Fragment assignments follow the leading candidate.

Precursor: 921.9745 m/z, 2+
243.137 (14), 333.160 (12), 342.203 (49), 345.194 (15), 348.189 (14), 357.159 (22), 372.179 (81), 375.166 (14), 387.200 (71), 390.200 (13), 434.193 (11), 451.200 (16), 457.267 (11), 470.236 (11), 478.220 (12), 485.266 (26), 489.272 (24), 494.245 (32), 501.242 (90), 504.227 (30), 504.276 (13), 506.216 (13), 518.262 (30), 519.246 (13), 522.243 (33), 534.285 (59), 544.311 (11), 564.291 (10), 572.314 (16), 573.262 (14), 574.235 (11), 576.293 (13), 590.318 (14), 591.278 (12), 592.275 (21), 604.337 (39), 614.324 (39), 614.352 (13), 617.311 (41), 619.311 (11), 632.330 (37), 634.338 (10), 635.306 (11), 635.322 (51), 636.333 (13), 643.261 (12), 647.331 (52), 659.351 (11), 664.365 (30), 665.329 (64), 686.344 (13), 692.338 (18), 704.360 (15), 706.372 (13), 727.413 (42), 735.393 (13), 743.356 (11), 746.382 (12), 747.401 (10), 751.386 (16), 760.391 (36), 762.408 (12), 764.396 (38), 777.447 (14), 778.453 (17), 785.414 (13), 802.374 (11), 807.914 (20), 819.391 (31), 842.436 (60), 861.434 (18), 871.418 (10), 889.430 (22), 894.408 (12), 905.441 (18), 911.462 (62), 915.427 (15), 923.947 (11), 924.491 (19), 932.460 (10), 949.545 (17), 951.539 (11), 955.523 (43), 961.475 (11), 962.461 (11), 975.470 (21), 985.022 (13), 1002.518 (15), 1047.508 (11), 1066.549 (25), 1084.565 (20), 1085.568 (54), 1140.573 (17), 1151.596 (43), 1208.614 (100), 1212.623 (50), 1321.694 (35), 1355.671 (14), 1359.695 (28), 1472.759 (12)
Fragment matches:
342.20: b3
348.19: y3
489.27: b4
534.29: y5
572.31: b5-H2O
590.32: b5
665.33: y6
686.34: b6-H2O
704.36: b6
746.38: y7-H2O
764.40: y7
802.37: b7-NH3
807.91: y14++
819.39: b7
911.46: y8
932.46: b8
Putative peptide: LDLFTNDIFVMSVNSK [confident]
Modifications: none
Monoisotopic mass: 1841.9233 Da
Intensity explained: 19%
Backbone bonds with an ion: 11 of 15
Measured neutral mass: 1841.934 Da
Likely co-fragmented peptide: LEELFQEIDLLNPDR (2+, m/z 922.48): b3 372.18, y3 387.20, y4 501.24, y5 614.32, b5 632.33, y6 727.41, b6 760.39, y7 842.44, b7 889.43, y8 955.52, b8 1002.52, y9 1084.57, y10 1212.62, y11 1359.70

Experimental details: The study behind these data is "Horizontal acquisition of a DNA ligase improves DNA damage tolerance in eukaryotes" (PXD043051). Material from Adineta vaga was analysed. Conditions of this sample: material: whole animal soluble protein extract. The sample was digested using trypsin. The instrument in this experiment was timsTOF Pro.